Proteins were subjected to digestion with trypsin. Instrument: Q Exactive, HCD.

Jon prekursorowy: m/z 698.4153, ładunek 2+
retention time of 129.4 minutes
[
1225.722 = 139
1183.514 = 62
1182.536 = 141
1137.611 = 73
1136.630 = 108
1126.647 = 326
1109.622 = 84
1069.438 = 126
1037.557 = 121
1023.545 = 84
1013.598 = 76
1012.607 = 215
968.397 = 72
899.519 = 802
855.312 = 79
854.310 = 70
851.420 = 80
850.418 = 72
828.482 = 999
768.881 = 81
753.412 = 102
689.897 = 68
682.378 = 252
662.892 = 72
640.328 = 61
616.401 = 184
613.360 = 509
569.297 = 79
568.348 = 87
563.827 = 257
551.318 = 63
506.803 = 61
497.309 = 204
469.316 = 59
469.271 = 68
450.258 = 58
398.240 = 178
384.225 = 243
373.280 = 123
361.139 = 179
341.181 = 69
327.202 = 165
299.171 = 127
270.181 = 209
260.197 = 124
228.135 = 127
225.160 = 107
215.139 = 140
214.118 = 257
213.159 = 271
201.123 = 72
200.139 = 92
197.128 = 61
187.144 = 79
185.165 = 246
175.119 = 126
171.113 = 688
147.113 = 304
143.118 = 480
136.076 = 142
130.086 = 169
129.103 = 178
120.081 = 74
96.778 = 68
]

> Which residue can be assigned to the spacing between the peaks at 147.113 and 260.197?
The peaks are 113.084 apart, matching leucine or isoleucine (L/I) with residue mass 113.084.

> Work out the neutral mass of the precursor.
Neutral mass = 2 × (m/z − 1.00728) = 1394.816 Da.

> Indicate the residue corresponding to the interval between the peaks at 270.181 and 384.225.
A residue mass of 114.043, that of asparagine (N), matches the observed gap of 114.044.

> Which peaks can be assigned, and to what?
ion	m/z
y1-H2O	129.103
y1-NH3	130.086
a2	143.118
y1	147.113
b2	171.113
NL-CO internal	200.139
VN internal	214.118
NL internal	228.135
y2	260.197
b3	270.181
NLA internal	299.171
VNL internal	327.202
PDK internal	341.181
y3	373.280
b4	384.225
VNLA internal	398.240
y8(2+)	450.258
a5	469.316
b5	497.309
y9(2+)	506.803
b6-NH3	551.318
y10(2+)	563.827
b6	568.348
PDKDL internal	569.297
y11(2+)	613.360
y5	616.401
y12(2+)	662.892
PDKDLL internal	682.378
p-NH3(2+)	689.897
y7	828.482
y8	899.519
y9	1012.607
y9 isotope	1013.598
b10	1023.545
y10-NH3	1109.622
y10	1126.647
b11	1136.630
y11	1225.722

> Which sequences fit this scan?
AVVNLAPDKDLLK [almost certain, 99%]